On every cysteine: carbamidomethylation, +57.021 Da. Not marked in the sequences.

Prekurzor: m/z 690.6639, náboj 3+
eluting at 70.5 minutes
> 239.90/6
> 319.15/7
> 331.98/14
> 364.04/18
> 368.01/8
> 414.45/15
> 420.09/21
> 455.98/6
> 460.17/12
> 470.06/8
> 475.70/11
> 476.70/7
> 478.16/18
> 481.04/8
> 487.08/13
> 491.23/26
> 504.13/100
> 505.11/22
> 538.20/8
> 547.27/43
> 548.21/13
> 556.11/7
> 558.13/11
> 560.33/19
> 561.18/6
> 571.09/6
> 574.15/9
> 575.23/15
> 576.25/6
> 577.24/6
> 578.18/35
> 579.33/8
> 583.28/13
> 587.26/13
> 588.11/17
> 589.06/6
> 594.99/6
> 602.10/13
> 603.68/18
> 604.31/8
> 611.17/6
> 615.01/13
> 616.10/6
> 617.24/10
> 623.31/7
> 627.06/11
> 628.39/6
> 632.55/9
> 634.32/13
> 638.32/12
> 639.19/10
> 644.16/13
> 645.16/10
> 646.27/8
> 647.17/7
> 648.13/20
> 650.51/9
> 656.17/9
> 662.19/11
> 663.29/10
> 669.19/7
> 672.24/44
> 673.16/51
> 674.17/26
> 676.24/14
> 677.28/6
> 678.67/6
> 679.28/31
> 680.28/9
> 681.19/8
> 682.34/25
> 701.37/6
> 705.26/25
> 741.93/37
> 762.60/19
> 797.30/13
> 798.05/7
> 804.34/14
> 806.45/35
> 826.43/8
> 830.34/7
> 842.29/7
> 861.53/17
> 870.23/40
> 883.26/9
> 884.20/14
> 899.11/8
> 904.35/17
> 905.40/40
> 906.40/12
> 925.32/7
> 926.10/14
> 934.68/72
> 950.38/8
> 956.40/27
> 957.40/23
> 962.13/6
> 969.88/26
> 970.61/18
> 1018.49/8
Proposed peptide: MAEQQLYIHGGYTSATSGR (confidence 0.99)
Molecular formula: C88H136N26O30S; Calculated mass: 2068.9636 Da; Measured neutral mass: 2068.970 Da
Matched peaks:
  319.15 y3
  331.98 b3
  420.09 y4
  460.17 b4
  491.23 y5
  547.27 y11++
  578.18 y6
  579.33 y6 iso1
  588.11 b5
  589.06 b5 iso1
  603.68 y12++
  615.01 b11++
  679.28 y7
  680.28 y7 iso1
  701.37 b6
  741.93 y14++
  842.29 y8
  870.23 y16++
  934.68 y17++
  956.40 y10
  969.88 y18++

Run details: The sample material stems from Escherichia coli. Sample details: material: cells. Proteins were proteolysed with trypsin. The instrument in this experiment was LTQ Orbitrap Elite; ions were fragmented by CID. Expect fragment mass errors of up to 0.5 m/z.